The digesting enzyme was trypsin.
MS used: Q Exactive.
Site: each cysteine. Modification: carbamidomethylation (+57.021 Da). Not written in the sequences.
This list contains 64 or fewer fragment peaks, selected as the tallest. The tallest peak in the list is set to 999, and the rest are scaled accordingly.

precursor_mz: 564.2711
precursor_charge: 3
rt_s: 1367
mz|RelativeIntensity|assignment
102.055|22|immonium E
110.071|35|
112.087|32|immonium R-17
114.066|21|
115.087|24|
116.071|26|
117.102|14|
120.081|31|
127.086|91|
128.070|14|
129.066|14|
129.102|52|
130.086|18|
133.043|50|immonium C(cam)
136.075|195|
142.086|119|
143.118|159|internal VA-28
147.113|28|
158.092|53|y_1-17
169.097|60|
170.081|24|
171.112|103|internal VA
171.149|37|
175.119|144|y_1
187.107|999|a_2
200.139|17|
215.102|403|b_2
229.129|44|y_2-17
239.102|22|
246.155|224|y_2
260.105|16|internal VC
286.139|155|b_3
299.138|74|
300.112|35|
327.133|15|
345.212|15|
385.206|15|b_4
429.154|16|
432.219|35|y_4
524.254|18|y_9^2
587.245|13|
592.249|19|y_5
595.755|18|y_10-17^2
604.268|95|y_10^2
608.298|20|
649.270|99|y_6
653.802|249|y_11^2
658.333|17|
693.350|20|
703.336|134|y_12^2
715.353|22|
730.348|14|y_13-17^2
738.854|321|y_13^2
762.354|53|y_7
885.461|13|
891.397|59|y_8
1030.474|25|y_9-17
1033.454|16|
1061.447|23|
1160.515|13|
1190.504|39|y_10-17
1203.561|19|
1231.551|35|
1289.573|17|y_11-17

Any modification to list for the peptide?
Nope.

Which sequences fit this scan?
DVAVVCRELGCGEAR 0.99

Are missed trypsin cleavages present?
missed=1; after R7.

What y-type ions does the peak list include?
y1, y2, y4, y5, y6, y7, y8, y9, y10, y11, y12 and y13.